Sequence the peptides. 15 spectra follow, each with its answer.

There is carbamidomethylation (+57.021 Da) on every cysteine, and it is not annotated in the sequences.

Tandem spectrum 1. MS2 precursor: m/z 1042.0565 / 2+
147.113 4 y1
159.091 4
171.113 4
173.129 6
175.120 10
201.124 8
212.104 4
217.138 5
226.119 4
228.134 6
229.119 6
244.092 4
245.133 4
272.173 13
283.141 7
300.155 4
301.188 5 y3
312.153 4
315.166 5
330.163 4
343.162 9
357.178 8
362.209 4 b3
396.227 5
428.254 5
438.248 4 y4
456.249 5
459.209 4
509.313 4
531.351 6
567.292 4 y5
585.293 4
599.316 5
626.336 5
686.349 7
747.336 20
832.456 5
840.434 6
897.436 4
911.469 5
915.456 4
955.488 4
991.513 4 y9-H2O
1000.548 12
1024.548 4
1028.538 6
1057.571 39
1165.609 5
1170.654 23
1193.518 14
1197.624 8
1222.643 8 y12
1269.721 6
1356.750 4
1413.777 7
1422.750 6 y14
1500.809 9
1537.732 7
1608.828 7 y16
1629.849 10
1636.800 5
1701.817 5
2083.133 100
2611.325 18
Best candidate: LFTLGESLGGVESLIEHPGK
Reliability: 0.90
Competing matches: none in contention

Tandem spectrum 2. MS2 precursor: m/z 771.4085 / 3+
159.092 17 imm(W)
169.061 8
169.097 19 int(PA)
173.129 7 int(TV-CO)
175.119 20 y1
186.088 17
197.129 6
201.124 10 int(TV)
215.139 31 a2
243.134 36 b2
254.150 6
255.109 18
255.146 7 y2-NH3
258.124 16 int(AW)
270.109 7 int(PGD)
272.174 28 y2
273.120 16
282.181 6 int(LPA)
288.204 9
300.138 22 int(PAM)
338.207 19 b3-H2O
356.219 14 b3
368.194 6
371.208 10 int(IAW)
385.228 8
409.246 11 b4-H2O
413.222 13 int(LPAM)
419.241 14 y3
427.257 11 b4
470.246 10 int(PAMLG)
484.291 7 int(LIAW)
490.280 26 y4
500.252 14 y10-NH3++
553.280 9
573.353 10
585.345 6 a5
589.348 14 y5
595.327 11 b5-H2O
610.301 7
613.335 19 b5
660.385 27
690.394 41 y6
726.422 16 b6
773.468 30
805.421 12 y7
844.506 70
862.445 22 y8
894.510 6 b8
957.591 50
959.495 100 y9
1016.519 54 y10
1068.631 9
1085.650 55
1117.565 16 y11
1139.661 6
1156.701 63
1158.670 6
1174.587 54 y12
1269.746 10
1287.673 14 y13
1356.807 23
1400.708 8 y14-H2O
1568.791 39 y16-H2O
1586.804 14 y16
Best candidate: ELIAWLPAMLGTGPGDTVAFPR
Reliability: 0.99
Competing matches: none in contention

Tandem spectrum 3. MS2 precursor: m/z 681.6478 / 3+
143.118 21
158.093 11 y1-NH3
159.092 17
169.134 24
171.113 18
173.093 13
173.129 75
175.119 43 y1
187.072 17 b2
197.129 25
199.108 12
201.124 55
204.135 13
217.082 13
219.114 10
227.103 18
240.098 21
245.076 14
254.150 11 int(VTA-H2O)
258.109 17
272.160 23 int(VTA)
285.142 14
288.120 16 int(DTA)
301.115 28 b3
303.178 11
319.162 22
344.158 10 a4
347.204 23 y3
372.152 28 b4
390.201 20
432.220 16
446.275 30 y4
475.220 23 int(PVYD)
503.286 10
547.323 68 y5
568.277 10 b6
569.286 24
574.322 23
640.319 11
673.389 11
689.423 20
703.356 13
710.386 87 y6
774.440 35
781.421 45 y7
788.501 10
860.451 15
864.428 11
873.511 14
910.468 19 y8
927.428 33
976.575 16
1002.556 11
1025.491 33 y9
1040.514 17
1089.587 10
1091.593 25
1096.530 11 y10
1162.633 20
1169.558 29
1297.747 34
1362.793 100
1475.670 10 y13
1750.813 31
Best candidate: ADNAPVYDTADEAYTVTAR
Reliability: 0.99
Competing matches: none in contention

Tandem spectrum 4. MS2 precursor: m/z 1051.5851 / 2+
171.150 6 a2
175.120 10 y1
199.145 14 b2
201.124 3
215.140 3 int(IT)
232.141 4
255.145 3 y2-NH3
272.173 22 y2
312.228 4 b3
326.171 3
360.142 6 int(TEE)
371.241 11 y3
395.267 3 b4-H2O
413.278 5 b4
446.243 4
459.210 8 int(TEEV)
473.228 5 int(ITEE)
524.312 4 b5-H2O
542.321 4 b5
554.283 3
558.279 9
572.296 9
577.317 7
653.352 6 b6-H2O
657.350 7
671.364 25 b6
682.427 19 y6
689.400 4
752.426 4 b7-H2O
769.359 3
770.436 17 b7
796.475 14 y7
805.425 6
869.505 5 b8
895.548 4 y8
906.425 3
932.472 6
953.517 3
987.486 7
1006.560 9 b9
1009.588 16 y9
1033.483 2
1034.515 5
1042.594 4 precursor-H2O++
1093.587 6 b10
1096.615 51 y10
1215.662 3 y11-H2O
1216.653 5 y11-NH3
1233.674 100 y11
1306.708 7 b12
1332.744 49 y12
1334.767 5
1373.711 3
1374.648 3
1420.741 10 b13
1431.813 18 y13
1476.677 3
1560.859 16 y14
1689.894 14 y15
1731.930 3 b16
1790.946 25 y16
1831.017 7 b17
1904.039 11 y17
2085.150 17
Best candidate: VVITEEVVHSNVNPTLVPR
Reliability: 0.99
Competing matches: none in contention

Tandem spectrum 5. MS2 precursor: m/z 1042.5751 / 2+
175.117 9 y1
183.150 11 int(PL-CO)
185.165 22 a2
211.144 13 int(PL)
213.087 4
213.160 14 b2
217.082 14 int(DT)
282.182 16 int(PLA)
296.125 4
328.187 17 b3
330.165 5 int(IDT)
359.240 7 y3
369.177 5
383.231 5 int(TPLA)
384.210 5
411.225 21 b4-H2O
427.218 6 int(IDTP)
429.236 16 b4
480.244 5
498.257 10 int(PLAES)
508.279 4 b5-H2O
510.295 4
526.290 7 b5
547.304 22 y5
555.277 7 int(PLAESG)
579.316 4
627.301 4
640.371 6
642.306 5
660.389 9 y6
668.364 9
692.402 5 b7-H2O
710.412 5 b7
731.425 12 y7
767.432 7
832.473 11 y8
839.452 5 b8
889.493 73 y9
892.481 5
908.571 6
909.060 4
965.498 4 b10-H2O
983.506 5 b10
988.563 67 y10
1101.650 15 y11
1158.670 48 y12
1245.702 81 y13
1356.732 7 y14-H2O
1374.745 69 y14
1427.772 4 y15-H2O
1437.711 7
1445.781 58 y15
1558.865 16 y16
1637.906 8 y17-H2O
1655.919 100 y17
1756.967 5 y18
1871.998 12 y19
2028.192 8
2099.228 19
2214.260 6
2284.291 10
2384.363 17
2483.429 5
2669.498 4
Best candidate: VIDTPLAESGIVGTAIGMALR
Reliability: 0.99
Competing matches: none in contention

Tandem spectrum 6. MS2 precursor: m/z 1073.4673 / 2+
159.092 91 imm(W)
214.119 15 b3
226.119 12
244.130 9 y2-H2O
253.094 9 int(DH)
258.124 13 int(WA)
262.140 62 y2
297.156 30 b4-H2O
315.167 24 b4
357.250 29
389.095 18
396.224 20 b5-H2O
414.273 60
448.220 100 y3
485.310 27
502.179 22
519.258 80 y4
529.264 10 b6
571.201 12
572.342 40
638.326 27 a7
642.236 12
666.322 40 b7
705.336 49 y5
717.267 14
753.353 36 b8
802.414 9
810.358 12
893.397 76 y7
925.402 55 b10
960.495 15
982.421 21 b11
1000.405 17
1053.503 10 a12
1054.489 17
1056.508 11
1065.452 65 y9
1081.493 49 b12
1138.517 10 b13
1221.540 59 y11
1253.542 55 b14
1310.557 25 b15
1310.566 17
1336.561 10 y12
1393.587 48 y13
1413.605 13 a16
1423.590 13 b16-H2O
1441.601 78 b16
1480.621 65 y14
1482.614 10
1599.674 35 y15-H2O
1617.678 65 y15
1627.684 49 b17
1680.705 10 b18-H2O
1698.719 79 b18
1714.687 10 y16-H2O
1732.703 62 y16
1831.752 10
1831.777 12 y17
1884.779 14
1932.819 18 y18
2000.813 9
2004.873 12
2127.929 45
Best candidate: AAATVDHSGDGVGDGMWAWDK
Reliability: 0.99
Competing matches: none in contention

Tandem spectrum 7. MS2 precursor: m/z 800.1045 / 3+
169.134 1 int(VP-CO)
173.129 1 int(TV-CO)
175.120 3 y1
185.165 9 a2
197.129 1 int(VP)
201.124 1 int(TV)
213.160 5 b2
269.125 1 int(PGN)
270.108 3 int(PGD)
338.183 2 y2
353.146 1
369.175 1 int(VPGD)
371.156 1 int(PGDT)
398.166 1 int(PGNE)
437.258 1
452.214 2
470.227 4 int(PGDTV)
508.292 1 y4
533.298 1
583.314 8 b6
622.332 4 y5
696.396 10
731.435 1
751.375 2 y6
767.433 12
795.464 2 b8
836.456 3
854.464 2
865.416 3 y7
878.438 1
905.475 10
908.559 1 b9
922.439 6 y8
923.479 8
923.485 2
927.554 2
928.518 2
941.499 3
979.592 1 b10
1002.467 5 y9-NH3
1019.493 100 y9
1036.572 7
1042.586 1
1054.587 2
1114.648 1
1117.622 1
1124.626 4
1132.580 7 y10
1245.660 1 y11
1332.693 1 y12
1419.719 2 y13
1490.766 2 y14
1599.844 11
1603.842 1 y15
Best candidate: IVPGDTVILASSLIPGNENAVYR
Reliability: 0.98
Competing matches: none in contention

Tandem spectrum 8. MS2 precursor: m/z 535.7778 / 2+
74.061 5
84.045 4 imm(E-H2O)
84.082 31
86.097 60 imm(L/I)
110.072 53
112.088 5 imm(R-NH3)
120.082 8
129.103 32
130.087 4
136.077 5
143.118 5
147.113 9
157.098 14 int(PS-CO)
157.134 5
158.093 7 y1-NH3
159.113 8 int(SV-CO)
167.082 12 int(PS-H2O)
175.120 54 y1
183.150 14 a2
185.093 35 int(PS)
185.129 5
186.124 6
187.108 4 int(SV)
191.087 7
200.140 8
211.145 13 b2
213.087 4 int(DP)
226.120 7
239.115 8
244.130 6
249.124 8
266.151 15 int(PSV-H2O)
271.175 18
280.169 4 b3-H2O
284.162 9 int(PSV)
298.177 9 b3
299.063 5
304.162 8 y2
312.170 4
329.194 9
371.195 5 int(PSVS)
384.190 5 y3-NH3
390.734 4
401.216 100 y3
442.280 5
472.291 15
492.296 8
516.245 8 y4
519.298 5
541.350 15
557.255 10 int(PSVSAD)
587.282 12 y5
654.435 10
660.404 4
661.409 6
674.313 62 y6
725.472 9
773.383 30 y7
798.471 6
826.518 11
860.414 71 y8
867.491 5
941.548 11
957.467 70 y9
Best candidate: IPSVSADPER
Reliability: 0.99
Competing matches: none in contention

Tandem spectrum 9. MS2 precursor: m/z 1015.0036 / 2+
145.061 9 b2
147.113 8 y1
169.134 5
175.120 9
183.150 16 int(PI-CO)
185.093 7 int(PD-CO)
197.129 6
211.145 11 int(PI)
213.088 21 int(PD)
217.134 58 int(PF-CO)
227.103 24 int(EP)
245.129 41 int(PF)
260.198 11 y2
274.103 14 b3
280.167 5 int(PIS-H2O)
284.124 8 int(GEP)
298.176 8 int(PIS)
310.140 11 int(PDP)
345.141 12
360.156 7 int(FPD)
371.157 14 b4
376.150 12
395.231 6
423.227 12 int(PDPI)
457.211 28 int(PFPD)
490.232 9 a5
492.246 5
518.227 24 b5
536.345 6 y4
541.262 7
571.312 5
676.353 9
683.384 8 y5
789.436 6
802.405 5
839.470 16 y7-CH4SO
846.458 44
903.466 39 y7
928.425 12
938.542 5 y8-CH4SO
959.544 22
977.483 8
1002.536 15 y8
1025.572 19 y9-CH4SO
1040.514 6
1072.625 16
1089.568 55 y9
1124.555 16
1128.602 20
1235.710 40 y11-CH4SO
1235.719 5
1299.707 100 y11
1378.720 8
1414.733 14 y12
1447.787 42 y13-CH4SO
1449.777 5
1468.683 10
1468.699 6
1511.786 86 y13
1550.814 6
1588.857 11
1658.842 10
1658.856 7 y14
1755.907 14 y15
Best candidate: SGEPFPDPISVGYM(ox)YILK
Reliability: 0.99
Competing matches: none in contention

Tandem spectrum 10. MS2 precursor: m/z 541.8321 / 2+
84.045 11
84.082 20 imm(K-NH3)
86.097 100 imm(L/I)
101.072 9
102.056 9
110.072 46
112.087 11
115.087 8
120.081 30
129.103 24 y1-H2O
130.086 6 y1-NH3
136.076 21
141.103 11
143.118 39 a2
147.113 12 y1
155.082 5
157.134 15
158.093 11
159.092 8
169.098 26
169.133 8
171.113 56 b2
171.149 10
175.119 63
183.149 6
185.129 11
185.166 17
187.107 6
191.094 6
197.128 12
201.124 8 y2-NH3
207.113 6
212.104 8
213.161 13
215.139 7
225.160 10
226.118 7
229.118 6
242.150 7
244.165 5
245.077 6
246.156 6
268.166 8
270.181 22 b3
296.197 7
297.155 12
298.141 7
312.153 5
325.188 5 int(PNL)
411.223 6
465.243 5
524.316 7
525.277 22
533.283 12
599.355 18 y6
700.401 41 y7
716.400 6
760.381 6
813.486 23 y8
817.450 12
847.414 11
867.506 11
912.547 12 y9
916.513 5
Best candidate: VAVLTGPNLAK
Reliability: 0.99
Competing matches: none in contention

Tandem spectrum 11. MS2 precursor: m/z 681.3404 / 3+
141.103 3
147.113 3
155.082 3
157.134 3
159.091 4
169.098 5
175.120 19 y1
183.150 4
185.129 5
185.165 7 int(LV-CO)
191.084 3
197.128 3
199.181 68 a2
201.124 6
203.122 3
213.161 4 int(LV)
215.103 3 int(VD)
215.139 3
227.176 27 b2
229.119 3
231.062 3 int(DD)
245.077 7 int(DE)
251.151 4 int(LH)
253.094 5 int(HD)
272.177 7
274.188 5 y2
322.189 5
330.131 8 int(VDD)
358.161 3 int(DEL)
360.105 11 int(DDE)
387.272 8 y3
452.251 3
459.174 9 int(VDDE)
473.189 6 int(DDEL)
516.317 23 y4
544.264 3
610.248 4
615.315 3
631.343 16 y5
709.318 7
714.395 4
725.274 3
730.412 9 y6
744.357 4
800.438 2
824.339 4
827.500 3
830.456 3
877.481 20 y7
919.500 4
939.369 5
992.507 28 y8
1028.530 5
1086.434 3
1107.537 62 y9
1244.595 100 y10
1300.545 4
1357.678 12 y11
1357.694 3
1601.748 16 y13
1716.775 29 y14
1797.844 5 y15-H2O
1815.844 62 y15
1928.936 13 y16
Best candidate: LLVDDELHDDFVDEIVR
Reliability: 0.99
Competing matches: none in contention

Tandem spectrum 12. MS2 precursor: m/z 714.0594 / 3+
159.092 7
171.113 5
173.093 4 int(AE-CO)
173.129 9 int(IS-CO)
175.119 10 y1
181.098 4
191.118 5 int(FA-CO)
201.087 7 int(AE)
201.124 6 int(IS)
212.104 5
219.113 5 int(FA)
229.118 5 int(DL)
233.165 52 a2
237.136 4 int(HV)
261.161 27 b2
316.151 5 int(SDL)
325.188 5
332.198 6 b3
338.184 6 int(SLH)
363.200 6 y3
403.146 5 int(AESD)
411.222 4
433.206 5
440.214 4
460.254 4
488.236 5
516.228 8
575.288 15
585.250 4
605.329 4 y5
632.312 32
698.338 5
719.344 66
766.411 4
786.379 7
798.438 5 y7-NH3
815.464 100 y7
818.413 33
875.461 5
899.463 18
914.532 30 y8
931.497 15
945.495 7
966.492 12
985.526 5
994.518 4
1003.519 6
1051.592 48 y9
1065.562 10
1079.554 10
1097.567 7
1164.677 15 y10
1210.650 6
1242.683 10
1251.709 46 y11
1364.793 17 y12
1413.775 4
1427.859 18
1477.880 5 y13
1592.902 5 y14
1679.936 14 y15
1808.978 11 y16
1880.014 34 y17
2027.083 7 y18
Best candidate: LFAESDLISLHVPLLESTR
Reliability: 0.99
Competing matches: none in contention

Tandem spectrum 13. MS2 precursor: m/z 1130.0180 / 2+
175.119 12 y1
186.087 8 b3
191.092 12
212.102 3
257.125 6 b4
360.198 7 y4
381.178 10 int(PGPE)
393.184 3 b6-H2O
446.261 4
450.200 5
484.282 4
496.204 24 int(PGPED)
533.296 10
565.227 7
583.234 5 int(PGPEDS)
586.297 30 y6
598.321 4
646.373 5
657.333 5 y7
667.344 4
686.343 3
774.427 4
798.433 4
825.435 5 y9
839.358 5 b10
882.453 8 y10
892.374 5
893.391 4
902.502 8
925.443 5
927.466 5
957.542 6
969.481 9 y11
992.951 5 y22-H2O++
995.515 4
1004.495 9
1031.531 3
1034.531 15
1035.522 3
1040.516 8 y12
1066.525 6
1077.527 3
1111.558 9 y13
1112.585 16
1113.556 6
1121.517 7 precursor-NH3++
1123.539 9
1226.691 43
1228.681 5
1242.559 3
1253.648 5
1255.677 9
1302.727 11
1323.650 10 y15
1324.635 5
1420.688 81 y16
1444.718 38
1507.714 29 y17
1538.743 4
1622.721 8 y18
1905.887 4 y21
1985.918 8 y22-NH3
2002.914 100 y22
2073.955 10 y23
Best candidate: GGAAPGPEDSPPDAASGPAAPEGGAR
Reliability: 0.99
Competing matches: none in contention

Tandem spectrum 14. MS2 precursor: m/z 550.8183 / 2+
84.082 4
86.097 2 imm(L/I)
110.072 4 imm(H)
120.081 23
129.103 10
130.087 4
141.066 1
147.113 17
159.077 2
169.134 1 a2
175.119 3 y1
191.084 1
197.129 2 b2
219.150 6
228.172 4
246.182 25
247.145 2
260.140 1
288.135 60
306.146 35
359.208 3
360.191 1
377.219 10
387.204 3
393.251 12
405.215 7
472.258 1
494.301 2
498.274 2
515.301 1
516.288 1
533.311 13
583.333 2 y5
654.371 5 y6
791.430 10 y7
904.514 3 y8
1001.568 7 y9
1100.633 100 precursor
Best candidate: VPLHAAHSLR
Reliability: 0.90
Competing matches: none in contention

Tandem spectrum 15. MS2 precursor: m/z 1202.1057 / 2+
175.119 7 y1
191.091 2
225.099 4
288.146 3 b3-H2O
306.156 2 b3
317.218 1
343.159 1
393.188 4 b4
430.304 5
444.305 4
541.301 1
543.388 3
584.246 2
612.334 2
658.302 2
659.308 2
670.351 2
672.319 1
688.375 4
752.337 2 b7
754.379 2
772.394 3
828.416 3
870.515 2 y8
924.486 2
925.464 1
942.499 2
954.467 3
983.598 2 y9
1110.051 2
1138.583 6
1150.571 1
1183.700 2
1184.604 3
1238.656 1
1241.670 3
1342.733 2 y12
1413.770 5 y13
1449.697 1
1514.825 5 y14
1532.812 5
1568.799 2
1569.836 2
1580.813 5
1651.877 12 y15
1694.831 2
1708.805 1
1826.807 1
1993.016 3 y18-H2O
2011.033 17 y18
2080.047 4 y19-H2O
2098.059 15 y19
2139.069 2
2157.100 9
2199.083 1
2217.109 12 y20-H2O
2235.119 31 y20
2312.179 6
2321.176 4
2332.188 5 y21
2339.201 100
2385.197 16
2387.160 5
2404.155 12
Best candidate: APHSPFDHTATEELGQNALVIR
Reliability: 0.99
Competing matches: none in contention

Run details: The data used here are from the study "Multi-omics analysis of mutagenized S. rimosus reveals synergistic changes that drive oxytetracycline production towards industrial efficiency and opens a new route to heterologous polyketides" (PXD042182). Organism(s): Streptomyces rimosus subsp. rimosus. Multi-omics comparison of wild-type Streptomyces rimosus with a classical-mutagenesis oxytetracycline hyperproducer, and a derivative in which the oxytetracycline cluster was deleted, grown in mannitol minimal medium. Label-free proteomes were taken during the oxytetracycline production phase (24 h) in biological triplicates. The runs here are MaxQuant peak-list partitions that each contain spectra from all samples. Proteins were proteolysed with trypsin. The peptides were measured on Q Exactive HF. These are deconvoluted peaks, so an ion of higher charge, the precursor included, can appear at its 1+ m/z.